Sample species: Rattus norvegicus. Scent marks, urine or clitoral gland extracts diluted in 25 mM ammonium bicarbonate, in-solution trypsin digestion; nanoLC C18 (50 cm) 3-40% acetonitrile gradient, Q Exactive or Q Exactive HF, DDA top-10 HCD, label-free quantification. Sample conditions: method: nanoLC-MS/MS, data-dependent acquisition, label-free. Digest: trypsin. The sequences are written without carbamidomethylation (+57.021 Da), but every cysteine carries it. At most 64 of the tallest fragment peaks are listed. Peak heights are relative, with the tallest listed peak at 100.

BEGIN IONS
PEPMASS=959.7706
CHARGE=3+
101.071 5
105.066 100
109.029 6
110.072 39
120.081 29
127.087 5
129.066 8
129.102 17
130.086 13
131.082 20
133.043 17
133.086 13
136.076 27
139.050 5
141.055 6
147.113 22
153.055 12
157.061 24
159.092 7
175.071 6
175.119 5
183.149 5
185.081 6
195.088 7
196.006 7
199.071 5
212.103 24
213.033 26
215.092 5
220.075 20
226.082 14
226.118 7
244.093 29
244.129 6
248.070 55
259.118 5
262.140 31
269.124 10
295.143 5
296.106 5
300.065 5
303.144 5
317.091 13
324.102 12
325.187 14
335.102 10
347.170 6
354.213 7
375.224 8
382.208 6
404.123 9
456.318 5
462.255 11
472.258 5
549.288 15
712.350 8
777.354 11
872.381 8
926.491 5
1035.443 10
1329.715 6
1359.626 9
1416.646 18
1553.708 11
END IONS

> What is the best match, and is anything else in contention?
SCSSNGPNLFFIHGPNLYCYSSIDK [very strong]

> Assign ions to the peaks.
[(110.072, "imm H"), (120.081, "imm F"), (129.102, "y(1)-H2O"), (130.086, "y(1)-NH3"), (133.043, "imm C(cam)"), (136.076, "imm Y"), (147.113, "y(1)"), (157.061, "internal-SS-H2O"), (175.071, "internal-SS"), (195.088, "internal-HG"), (212.103, "internal-PN"), (220.075, "a(2)"), (244.129, "y(2)-H2O"), (248.070, "b(2)"), (262.140, "y(2)"), (269.124, "internal-NGP"), (295.143, "internal-FF"), (296.106, "internal-YC-CO"), (317.091, "b(3)-H2O"), (324.102, "internal-YC"), (325.187, "internal-PNL"), (335.102, "b(3)"), (375.224, "y(3)"), (382.208, "internal-GPNL"), (404.123, "b(4)-H2O"), (462.255, "y(4)"), (472.258, "internal-PNLF"), (549.288, "y(5)"), (712.350, "y(6)"), (777.354, "y(13)++"), (872.381, "y(7)"), (1035.443, "y(8)"), (1359.626, "y(11)"), (1416.646, "y(12)"), (1553.708, "y(13)")]

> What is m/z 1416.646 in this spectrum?
The identity of the m/z 1416.646 peak is y(12): the last 12 residues (GPNLYCYSSIDK), charge 1+.

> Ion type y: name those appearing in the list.
y1, y2, y3, y4, y5, y6, y7, y8, y11, y12 and y13.

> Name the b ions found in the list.
b2 and b3.